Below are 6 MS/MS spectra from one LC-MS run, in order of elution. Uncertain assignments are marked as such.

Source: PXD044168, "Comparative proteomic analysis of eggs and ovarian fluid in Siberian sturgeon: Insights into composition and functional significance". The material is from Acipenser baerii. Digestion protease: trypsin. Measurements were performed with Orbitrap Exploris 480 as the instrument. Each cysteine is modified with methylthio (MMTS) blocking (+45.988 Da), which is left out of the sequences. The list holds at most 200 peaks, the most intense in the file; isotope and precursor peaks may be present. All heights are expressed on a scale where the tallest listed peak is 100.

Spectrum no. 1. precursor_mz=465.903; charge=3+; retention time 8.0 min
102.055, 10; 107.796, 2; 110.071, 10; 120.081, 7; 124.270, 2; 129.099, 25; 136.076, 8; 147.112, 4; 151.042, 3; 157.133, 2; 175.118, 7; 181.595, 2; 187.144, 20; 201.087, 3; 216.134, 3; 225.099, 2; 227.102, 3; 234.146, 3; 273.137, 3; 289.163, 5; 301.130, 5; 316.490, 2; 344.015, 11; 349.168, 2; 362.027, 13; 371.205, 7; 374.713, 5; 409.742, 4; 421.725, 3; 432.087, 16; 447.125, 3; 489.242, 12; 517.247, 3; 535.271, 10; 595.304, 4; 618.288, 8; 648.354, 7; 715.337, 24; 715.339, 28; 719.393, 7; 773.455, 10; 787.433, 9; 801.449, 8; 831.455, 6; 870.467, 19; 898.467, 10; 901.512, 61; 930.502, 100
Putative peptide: no peptide assigned
Neutral mass: 1394.687 Da

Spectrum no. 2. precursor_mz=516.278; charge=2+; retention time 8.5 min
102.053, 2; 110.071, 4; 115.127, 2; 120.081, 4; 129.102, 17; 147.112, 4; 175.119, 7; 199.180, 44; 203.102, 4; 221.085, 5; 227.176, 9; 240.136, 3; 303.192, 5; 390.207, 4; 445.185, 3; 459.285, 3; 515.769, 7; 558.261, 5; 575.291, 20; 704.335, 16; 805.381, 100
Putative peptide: LITENASQR
Estimated confidence: 90%
Chemical formula: C42H74N14O16 | Share of listed intensity explained: 77% | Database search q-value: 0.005 | Neutral mass: 1030.541 Da
Assignments: 805.381 = y7; 199.180 = a2; 575.291 = y5; 704.335 = y6; 227.176 = b2; 175.119 = y1; 558.261 = y5-NH3; 390.207 = y3

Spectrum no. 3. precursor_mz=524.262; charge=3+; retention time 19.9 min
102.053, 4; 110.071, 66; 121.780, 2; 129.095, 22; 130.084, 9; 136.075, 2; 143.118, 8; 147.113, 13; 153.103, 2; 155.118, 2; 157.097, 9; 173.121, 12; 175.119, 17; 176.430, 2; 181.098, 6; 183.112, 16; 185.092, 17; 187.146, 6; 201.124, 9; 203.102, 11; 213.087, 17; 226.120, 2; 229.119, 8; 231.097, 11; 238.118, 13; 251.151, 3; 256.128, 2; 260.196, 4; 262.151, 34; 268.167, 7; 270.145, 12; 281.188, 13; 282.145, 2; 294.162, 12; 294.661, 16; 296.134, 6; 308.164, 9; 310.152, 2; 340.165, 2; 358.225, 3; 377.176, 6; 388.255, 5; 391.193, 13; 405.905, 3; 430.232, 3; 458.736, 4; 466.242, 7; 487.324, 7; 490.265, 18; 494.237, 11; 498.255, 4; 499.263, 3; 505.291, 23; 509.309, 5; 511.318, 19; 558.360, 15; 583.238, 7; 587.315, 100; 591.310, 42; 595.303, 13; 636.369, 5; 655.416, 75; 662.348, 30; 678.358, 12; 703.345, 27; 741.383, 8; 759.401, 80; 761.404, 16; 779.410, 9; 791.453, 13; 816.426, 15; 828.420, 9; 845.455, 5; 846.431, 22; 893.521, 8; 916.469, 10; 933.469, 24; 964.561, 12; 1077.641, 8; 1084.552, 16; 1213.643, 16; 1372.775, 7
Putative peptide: not identified
Neutral mass: 1569.764 Da

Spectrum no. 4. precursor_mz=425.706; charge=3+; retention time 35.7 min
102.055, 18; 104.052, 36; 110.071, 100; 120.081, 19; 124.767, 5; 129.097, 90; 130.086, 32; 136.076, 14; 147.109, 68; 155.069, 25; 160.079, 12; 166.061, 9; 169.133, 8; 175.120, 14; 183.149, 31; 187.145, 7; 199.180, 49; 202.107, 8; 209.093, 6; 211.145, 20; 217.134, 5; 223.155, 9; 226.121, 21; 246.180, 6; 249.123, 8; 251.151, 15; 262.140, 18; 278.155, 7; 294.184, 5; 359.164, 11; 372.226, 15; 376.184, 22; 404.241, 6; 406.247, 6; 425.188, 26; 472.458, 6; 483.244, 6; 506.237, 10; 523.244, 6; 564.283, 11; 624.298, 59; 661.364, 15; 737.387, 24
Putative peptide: unassigned
Neutral mass: 1274.096 Da

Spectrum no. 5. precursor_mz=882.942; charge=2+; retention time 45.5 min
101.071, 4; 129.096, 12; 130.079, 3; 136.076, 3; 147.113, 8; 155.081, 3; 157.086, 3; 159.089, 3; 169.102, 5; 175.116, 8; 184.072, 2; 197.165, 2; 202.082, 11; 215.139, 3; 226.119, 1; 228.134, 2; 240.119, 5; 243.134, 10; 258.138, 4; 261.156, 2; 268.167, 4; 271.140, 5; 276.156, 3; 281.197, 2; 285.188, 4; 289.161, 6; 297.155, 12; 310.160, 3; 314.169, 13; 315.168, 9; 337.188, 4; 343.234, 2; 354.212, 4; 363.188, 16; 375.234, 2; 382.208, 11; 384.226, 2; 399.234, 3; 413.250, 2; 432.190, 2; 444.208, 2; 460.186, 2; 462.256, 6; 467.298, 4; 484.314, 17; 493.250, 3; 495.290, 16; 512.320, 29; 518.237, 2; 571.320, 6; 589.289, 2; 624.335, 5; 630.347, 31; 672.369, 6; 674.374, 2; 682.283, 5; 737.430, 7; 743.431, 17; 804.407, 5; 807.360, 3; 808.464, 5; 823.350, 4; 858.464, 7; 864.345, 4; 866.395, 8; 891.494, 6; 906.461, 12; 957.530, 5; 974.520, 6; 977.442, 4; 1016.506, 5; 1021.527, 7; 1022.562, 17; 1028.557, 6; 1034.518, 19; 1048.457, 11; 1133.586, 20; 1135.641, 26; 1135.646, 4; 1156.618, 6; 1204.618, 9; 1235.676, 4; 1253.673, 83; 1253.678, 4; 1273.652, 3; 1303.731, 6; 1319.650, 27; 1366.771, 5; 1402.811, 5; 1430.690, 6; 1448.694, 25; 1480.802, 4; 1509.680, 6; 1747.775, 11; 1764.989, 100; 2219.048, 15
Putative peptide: no confident match
Neutral mass: 1763.869 Da

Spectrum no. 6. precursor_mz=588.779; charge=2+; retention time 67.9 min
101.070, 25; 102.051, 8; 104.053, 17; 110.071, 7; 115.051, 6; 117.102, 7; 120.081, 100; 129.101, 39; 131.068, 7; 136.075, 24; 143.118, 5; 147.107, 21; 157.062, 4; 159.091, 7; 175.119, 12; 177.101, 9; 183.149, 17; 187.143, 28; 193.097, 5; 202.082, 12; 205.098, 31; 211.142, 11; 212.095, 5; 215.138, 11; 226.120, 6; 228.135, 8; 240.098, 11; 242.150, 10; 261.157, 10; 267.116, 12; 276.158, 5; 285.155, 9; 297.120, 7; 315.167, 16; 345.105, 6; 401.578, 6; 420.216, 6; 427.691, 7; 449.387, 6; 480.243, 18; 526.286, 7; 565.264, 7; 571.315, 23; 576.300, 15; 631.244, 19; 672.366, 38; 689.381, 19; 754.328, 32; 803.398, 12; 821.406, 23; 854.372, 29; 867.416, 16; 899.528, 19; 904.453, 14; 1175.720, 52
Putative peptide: not identified
Neutral mass: 1175.543 Da